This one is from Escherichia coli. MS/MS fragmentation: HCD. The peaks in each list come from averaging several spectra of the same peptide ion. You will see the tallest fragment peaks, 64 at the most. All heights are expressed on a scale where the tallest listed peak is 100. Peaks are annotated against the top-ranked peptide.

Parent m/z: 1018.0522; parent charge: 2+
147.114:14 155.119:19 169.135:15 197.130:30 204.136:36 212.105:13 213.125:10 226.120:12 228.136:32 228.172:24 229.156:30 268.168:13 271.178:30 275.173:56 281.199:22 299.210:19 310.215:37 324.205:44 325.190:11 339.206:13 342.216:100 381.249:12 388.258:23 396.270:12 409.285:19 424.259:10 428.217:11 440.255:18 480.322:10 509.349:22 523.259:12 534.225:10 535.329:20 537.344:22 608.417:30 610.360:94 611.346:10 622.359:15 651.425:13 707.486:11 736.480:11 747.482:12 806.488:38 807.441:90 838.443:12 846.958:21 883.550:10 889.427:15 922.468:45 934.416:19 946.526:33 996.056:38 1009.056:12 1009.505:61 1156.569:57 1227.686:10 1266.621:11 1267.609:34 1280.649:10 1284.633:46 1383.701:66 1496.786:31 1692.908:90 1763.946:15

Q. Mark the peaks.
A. y1 +K at 147.11; y2 +G at 204.14; y3 +A at 275.17; y4 +I at 388.26; y5 +F at 535.33; y6 +S at 622.36; y9 +GGA at 807.44; b2 +VK at 228.17; b3 +A at 299.21; b6 +PVI at 608.42; b7 +V at 707.49; b3-H2O at 281.20; precursor-H2O(2+) at 1009.06; APV internal at 268.17; PVI internal at 310.22; APVI internal at 381.25; KAPV internal at 396.27; PVIV internal at 409.29; PVIVQ internal at 537.34

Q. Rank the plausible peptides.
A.
  VKAPVIVQF(no2)SNGGASFIAGK, probability 0.99

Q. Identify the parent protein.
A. Fructose-bisphosphate aldolase class 2 (fbaA, P0AB71), residues 53 to 72.

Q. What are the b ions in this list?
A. b2, b3, b6 and b7.

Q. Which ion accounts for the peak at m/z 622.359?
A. The m/z 622.359 peak is y6, meaning the last 6 residues (SFIAGK), charge 1+.

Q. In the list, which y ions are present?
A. y1, y2, y3, y4, y5, y6 and y9.